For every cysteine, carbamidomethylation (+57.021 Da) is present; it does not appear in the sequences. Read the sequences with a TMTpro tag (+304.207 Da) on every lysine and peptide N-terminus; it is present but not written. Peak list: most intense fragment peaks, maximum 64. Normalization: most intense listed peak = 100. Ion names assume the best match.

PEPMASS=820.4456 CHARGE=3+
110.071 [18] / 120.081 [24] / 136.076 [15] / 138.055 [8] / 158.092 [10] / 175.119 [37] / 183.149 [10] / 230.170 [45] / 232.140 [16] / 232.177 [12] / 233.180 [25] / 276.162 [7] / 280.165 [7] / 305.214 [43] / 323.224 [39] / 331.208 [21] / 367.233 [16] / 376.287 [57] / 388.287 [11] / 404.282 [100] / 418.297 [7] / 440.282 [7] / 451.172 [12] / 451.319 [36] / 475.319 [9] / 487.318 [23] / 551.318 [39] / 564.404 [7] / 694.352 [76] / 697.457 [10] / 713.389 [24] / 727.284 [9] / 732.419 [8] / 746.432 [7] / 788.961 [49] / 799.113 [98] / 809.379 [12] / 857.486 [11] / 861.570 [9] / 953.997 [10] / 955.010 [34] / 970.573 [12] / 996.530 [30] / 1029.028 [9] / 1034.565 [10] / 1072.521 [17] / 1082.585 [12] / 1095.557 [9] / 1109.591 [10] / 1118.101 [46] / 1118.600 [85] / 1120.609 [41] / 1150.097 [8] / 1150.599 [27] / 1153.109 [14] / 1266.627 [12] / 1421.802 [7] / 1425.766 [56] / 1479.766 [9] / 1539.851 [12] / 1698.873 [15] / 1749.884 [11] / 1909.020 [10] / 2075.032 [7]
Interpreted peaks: Imm-Y 136.076 | y1-NH3 158.092 | y1 175.119 | y2 232.140 | tag ion 305.214 | y3 331.208 | a1 376.287 | b1 404.282 | b2-CH4SO 487.318 | b2 551.318 | y6 694.352 | b4-CH4SO 697.457 | y10 2+ 713.389 | int(PSKD) 732.419 | parent-CH4SO 3+ 799.113 | y7 809.379 | b5-CH4SO 857.486 | y14 2+ 955.010 | b6-CH4SO 970.573 | b6 1034.565 | y10 1425.766 | y12 1698.873 | y14 1909.020
ID: VM(+15.99)PICLPSKDYAEVGR (prob. 99%)
PTMs: oxidation on M2 | Theoretical neutral mass: 2458.3209 Da | Mass error: -2.4 ppm | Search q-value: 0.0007 | Source protein: Haptoglobin (HP, P00738) | Position in protein: 262-277 | Taxon: Homo sapiens | Measured neutral mass: 2458.315 Da | Order taken from the database: P3-I4, C5-L6, P7-K9, Y11-E13

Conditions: The sample material stems from Homo sapiens. The proteins underwent trypsin digestion. Fragmentation: HCD; instrument: Orbitrap Exploris 480.